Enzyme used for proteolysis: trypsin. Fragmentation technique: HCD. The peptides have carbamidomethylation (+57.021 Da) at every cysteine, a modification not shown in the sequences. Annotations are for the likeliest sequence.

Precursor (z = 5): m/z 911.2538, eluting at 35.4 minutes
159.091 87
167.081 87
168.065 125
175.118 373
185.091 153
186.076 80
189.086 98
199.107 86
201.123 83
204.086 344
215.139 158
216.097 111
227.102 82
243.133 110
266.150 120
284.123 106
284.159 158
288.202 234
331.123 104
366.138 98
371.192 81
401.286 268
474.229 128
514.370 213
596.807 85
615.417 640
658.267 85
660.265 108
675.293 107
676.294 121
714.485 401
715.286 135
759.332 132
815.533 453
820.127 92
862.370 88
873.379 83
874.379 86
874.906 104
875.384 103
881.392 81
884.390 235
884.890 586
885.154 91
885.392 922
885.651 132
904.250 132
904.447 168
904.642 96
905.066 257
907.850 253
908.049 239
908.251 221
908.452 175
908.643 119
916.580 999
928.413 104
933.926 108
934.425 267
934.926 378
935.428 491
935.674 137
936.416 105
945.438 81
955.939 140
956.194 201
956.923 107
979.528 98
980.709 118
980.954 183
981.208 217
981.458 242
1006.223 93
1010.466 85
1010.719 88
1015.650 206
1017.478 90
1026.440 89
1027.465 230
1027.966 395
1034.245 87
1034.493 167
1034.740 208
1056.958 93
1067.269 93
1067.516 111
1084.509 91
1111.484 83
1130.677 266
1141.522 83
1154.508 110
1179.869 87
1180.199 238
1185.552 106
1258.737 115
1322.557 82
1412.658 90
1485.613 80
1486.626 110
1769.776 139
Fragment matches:
175.118 y1
288.202 y2
401.286 y3
514.370 y4
615.417 y5
714.485 y6
815.533 y7
916.580 y8
1015.650 y9
1130.677 y10
1258.737 y11
243.133 b2
371.192 b3
660.265 b5
759.332 b6
1141.522 b9
956.923 b15^2
1056.958 b17^2
1179.869 b31^3
215.139 a2
907.850 p-NH3^5
284.123 internal PEG
331.123 internal SQD
908.049 p-NH3^5 isotope
908.251 p-NH3^5 2nd isotope
908.452 p-NH3^5 3rd isotope
1180.199 b31^3 isotope
Proposed sequence: LEQCEVPEREEQEQQAEVSKPTPTPEGTSQDVTTVTLLLR
Confidence in the match: high, 90%
PTMs: only the fixed ones
Elemental formula: C191H315N53O73S
Error: +0.9 ppm
Share of listed intensity explained: 36%
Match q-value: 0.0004
Order not fixed by the main ion series: L1-E2, C4-E5, P7-R9, E10-Q15, A16-E17, V18-S29